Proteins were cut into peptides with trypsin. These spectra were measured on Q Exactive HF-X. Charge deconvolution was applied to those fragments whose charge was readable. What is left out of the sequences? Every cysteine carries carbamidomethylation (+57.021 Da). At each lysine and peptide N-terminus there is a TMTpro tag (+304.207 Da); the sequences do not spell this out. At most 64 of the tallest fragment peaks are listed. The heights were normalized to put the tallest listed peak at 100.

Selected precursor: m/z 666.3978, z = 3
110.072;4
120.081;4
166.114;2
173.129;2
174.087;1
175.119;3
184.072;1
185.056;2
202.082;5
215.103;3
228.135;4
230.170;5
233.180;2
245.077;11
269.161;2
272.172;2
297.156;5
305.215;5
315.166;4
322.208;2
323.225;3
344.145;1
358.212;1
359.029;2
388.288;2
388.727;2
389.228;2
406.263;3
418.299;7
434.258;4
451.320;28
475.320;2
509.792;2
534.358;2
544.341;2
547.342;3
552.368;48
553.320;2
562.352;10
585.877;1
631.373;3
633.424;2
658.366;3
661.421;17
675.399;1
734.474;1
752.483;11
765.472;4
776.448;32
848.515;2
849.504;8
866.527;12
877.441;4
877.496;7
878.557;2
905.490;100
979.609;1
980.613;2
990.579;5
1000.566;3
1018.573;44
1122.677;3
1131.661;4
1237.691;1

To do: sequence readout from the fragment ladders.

The 3+ precursor at m/z 666.3978 corresponds to a neutral mass of 1996.172 Da.

y-ion series, C-terminus onward, starting at 19.018 (water plus a proton):
y1 451.320: +432.302 = K(+304.21)
y2 552.368: +101.048 = T
y4 752.483: +200.115 = a gap (could be L/I + S, or T + V, in either order)
y5 866.527: +114.044 = N
y6 979.609: +113.082 = L/I
Spacing between the final y ion and MH+: 1017.57 = unidentified residues

From the N-terminus, the b series, with one proton (1.007) as its origin:
b1 418.299: +417.292 = L/I with the terminal +304.21
b2 475.320: +57.021 = G
b3 562.352: +87.032 = S
b4 661.421: +99.069 = V
b5 776.448: +115.027 = D
b6 905.490: +129.042 = E
b7 1018.573: +113.083 = L/I
b8 1131.661: +113.088 = L/I

Combined: LGSVDELLN[gap 200.115]TK. These steps give only the mass of each gap. Each L may be isoleucine.

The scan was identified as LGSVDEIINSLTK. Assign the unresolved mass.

200.115 = SL (calculated 200.116)
The whole peptide comes to 1996.170 Da, against 1996.172 measured.

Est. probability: 0.99
Peak assignments: 174.087 -> internal-NS-28, 184.072 -> internal-NS-18, 202.082 -> internal-NS, 215.103 -> internal-VD, 228.135 -> internal-IN, 245.077 -> internal-DE, 297.156 -> internal-INS-18, 305.215 -> whole tag, 315.166 -> internal-INS, 344.145 -> internal-VDE, 418.299 -> b1, 451.320 -> y1, 475.320 -> b2, 534.358 -> a3, 544.341 -> b3-18, 552.368 -> y2, 562.352 -> b3, 633.424 -> a4, 661.421 -> b4, 734.474 -> y4-18, 752.483 -> y4, 776.448 -> b5, 848.515 -> y5-18, 849.504 -> y5-17, 866.527 -> y5, 877.496 -> a6, 905.490 -> b6, 979.609 -> y6, 980.613 -> y6+i, 990.579 -> a7, 1000.566 -> b7-18, 1018.573 -> b7, 1131.661 -> b8